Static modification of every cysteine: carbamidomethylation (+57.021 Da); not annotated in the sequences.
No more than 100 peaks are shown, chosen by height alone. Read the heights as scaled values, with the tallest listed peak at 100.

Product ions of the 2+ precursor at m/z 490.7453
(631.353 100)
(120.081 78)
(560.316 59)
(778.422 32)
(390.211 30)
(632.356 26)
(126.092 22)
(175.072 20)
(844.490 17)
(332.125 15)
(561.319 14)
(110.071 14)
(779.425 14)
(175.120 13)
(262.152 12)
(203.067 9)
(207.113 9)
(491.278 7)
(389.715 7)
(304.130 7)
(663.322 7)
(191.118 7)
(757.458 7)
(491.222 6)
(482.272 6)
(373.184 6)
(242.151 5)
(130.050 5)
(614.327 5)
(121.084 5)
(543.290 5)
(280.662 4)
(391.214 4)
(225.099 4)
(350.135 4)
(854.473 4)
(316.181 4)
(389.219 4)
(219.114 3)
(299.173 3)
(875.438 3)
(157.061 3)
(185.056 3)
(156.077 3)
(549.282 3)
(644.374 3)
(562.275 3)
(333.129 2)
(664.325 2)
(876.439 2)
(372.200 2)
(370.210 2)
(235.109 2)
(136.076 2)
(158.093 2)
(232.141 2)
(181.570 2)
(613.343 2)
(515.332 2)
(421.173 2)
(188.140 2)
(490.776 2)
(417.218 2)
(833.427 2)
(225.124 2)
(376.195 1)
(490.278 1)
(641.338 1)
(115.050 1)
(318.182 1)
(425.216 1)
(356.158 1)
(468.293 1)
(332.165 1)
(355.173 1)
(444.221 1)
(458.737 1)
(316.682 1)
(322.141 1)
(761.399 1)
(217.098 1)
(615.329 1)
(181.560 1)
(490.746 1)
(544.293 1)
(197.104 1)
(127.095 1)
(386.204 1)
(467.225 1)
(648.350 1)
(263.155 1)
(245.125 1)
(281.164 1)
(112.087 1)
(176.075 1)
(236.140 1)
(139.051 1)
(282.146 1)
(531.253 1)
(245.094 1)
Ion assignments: imm. R-NH3 112.087, imm. F 120.081, imm. F iso1 121.084, imm. K(ac)-NH3 126.092, imm. K(ac)-NH3 iso1 127.095, y1-NH3 158.093, a2 175.072, y1 175.120, a2 iso1 176.075, b2-H2O 185.056, internal FA-CO 191.118, b2 203.067, internal SF-CO 207.113, internal SF-H2O 217.098, internal FA 219.114, internal SF 235.109, internal AK[+42.0106] 242.151, y2-NH3 245.125, y2 262.152, y2 iso1 263.155, y4++ 280.662, y4++ iso1 281.164, internal K[+42.0106]Q 299.173, y5++ 316.181, y5++ iso1 316.682, a3 322.141, b3-H2O 332.125, b3-H2O iso1 333.129, b3 350.135, internal AK[+42.0106]Q 370.210, y3-H2O 372.200, y3-NH3 373.184, internal K[+42.0106]QS 386.204, internal FAK[+42.0106] 389.219, y6++ 389.715, y3 390.211, y3 iso1 391.214, b4 421.173, parent++ 490.746, y4-NH3 543.290, y4-NH3 iso1 544.293, y4 560.316, y4 iso1 561.319, y5-H2O 613.343, y5-NH3 614.327, y5-NH3 iso1 615.329, y5 631.353, y5 iso1 632.356, y6-NH3 761.399, y6 778.422, y6 iso1 779.425
Putative IDs: {"DSFAK[+42.0106]QSR": 0.99}
Modifications: acetylation on K5; Elemental formula: C41H65N13O15; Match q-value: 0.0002; Species: Saccharomyces cerevisiae; Stretches of unproven order: D1-S2

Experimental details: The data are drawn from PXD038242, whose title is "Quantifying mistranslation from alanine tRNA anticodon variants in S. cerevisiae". This sample is of Saccharomyces cerevisiae origin. Recorded for this sample: material: cells; medium: medium lacking leucine and uracil. Proteins were digested with trypsin. The spectra come from Orbitrap Eclipse, and fragmentation was by HCD.